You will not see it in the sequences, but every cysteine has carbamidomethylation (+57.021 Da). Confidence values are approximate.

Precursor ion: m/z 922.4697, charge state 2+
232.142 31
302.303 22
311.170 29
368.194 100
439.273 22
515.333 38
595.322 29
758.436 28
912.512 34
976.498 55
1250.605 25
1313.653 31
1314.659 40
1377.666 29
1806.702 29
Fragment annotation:
368.19  b4
976.50  y9
515.33  y5
912.51  y9-CH4SO
232.14  y2
1377.67  y12
311.17  b3
595.32  b6
758.44  y7
Likeliest peptide: (+26)-LGNGVQCLAM(ox)GWGLLGR - probable
PTMs: an acetaldehyde adduct on the N-terminus and oxidation on M10
Precursor error: +0.8 ppm
Precursor neutral mass: 1842.925 Da
Residues whose order the peaks leave open: L1-N3, C7-L8, A9-M10, G11-W12, G13-L15, G16-R17

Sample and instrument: The sample was taken from Homo sapiens. Sample conditions: material: wound fluid; clinical group: fingertip amputation wound; treatment: silicone finger cap. Protease for the digest: trypsin. MS instrument: Q Exactive HF.